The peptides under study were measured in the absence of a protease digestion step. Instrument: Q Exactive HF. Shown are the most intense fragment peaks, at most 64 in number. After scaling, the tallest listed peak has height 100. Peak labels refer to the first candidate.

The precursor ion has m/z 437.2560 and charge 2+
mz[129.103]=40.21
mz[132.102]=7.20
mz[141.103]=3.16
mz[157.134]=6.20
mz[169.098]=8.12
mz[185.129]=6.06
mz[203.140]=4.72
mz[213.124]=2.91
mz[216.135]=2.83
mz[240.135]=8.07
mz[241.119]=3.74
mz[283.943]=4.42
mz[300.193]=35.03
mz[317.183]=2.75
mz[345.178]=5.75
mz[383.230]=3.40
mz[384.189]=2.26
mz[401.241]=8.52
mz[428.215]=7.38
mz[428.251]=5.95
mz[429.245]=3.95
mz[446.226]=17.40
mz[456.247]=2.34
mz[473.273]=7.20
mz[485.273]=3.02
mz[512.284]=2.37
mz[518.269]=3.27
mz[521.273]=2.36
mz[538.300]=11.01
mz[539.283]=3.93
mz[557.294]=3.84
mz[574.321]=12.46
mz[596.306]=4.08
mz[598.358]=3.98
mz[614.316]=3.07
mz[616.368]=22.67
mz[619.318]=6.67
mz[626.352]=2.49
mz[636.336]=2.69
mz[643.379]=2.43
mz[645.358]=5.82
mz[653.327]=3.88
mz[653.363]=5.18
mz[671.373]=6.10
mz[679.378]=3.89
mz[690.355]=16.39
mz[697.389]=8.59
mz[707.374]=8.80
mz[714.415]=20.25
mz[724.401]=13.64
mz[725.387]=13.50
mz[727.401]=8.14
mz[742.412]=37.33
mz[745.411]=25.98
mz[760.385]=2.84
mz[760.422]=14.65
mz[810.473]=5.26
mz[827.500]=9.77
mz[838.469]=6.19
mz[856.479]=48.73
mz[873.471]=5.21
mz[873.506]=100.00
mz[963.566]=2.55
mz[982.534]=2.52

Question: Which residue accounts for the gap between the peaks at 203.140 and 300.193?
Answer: The gap amounts to 97.053; the matching residue is proline (P) at residue mass 97.053.

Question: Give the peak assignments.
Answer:
132.10	y1
203.14	y2
300.19	y3
401.24	y4
616.37	y6
745.41	y7
345.18	b3
473.27	b4
574.32	b5
671.37	b6
742.41	b7
185.13	y2-18
383.23	y4-18
598.36	y6-18
727.40	y7-18
240.14	b2-18
241.12	b2-17
456.25	b4-17
557.29	b5-17
653.36	b6-18
724.40	b7-18
725.39	b7-17
317.18	a3
643.38	a6
714.42	a7
428.25	parent-18^2
873.51	parent
446.23	int ESKT

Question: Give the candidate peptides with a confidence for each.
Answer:
1. KESKTPAI, 0.99

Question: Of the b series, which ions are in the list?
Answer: b3, b4, b5, b6 and b7.

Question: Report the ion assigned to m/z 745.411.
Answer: m/z 745.411 corresponds to y7, i.e. the last 7 residues (ESKTPAI), charge 1+.

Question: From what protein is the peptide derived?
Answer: Catenin delta-1 (CTNND1, O60716), residues 673 to 680.

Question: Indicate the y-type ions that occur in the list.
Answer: y1, y2, y3, y4, y6 and y7.